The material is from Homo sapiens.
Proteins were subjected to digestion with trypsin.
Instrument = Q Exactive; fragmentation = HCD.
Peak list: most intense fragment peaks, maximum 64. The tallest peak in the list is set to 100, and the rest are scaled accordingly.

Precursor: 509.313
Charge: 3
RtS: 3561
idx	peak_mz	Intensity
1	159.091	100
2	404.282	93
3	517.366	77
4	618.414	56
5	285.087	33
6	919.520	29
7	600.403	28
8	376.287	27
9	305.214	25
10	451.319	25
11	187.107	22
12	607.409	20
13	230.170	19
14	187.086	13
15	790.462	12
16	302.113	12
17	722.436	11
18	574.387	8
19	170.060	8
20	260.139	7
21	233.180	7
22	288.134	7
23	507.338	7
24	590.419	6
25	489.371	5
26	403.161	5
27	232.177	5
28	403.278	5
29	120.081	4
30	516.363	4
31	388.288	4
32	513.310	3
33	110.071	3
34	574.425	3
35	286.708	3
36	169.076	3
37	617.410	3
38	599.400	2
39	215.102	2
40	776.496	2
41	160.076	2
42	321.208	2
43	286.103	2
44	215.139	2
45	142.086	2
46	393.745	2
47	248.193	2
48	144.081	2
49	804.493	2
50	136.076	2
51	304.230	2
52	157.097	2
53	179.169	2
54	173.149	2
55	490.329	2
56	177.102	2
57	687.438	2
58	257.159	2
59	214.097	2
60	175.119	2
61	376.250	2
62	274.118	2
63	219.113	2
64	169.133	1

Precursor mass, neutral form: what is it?
1524.917 Da, found by subtracting 1.00728 from the m/z and multiplying the difference by 3.

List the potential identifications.
(tmtpro)-VLTWDVGK(tmtpro)
Probability correct: 0.98

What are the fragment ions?
y1 = 451.319, y3 = 607.409, y4 = 722.436, b1 = 404.282, b2 = 517.366, b3 = 618.414, b4 = 804.493, b5 = 919.520, y2-H2O = 490.329, b3-H2O = 600.403, a1 = 376.287, a2 = 489.371, a3 = 590.419, a4 = 776.496, int. VG = 157.097, int. DV-CO = 187.107, int. DV = 215.102, int. LT = 215.139, int. TW-CO = 260.139, int. WD-CO = 274.118, int. TW = 288.134, int. WD = 302.113, int. TWD = 403.161, W immonium = 159.091, tag ion = 305.214

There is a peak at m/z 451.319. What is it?
Assignment for m/z 451.319: y1, i.e. the last residue (K), charge 1+.

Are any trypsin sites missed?
No, none.

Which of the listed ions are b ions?
b1, b2, b3, b4 and b5.

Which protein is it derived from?
AP-3 complex subunit mu-1 (AP3M1, Q9Y2T2), residues 338 to 345.